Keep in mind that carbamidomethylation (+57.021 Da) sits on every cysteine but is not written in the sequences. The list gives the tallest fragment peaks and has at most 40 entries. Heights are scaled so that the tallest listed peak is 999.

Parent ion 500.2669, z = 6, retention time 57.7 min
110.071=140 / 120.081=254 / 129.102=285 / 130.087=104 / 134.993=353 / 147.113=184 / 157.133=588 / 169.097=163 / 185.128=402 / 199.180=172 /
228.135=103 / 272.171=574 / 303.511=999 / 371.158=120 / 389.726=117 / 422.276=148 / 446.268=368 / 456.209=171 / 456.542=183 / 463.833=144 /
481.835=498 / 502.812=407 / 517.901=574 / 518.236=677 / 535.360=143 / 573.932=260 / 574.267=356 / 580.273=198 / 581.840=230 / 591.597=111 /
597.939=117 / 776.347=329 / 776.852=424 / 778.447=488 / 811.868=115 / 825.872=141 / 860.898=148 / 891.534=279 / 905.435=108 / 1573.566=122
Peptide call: LAPASDHHIEDLHNAGGVSAIINELFKK [90%]
Modifications: none | Chemical formula: C133H210N38O41 | Mass error: +2.1 ppm
Interpreted peaks:
immonium H 110.071
immonium F 120.081
y1-H2O 129.102
y1-NH3 130.087
y1 147.113
a2 157.133
b2 185.128
internal-PASD 371.158
y6(2+) 389.726
y3 422.276
y7(2+) 446.268
y8(2+) 502.812
y4 535.360
y10(2+) 581.840
y6 778.447
y7 891.534

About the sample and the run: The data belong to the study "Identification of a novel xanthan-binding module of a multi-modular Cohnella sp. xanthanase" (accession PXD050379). Organism of origin: Cohnella sp. Sample conditions: strain: 56 VKM B-36720; genome: JAZDQE000000000; material: culture supernatant (secretome); extract: in-gel tryptic digest. Protein digestion was performed with trypsin. The fragmentation method was HCD, and the measurements were made on Q Exactive HF.